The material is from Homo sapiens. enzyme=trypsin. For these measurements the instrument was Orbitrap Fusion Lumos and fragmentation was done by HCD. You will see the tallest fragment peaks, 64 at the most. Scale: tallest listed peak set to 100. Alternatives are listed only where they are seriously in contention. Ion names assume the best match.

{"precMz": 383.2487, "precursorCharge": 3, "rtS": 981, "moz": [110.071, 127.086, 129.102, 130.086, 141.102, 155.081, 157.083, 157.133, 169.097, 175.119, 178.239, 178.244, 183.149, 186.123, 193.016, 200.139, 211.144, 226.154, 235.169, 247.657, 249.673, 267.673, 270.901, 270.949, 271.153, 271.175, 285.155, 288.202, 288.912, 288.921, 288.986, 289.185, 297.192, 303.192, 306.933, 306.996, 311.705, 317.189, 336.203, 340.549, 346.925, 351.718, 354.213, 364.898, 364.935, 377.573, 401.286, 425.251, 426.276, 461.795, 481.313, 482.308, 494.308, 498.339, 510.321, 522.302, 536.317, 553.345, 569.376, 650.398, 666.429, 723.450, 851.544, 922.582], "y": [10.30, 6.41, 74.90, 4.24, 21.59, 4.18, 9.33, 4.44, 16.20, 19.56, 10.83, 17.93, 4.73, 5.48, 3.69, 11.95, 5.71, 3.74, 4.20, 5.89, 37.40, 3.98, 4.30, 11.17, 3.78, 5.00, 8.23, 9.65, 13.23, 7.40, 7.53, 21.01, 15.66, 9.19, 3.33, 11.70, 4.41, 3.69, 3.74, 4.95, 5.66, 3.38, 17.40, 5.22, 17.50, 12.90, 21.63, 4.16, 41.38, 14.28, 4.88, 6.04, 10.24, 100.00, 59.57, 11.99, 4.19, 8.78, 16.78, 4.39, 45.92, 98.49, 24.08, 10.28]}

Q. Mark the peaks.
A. 175.119 = y1+ +R, 288.202 = y2+ +I, 401.286 = y3+ +L, 498.339 = y4+ +P, 249.673 = y4++, 569.376 = y5+ +A, 666.429 = y6+ +P, 723.450 = y7+ +G, 851.544 = y8+ +K, 426.276 = y8++, 922.582 = y9+ +A, 461.795 = y9++, 510.321 = y10++ +P, 340.549 = y10+++, 226.154 = b2+ +KP, 297.192 = b3+ +A, 482.308 = b5+ +KG, 650.398 = b7+ +PA, 271.175 = y2-NH3+, 481.313 = y4-NH3+, 317.189 = b7-NH3++, 377.573 = prec-NH3+++, 127.086 = GP-CO internal, 141.102 = PA-CO internal, 155.081 = GP internal, 169.097 = PA internal, 183.149 = PL-CO internal, 186.123 = KG internal, 200.139 = AK internal, 211.144 = PL internal, 354.213 = PAKG internal, 522.302 = PAKGPA internal

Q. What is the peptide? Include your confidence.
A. KPAKGPAPLIR (99%)